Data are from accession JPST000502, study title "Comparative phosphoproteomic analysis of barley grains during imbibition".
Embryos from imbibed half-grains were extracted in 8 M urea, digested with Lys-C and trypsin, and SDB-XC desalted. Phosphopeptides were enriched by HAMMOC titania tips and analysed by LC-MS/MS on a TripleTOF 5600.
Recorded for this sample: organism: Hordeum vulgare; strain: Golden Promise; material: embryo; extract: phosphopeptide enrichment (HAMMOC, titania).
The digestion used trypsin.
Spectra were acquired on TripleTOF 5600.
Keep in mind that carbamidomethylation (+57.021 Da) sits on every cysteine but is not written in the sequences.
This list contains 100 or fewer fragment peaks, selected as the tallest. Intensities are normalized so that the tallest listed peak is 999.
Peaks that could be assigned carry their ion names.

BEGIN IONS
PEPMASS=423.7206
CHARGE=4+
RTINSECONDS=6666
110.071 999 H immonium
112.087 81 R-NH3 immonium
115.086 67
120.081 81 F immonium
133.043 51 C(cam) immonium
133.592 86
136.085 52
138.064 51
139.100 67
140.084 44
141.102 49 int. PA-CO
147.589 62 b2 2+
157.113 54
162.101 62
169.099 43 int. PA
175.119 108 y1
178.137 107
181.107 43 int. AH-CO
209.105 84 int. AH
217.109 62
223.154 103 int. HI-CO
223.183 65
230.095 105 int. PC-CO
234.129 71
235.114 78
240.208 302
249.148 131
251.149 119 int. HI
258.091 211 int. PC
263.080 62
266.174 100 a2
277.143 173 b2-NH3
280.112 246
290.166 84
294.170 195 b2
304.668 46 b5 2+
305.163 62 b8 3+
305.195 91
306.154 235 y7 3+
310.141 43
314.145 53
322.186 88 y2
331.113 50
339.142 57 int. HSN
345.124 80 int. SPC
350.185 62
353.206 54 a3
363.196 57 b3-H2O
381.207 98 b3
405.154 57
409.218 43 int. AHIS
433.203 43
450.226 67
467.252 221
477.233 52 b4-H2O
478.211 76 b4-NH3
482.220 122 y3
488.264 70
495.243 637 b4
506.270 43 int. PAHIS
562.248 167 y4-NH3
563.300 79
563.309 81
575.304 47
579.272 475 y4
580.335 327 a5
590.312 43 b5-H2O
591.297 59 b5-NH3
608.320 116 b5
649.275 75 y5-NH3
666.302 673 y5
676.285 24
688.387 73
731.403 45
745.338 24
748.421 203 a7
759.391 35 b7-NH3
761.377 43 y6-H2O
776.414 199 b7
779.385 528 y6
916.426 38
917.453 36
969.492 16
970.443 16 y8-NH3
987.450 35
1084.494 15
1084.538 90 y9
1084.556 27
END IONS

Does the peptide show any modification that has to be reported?
No modifications to list.

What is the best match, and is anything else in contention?
RHSNIPAHISPCFR - near certain, 99%

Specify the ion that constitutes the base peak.
Ion: H immonium. m/z: 110.071. Corresponds to the immonium ion of histidine.

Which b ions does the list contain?
b2, b3, b4, b5, b7 and b8.

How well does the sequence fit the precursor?
+3.5 ppm, based on a calculated m/z of 423.7191.

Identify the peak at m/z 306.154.
Ion y7 3+ is the peak at m/z 306.154: the last 7 residues (HISPCFR), charge 3+.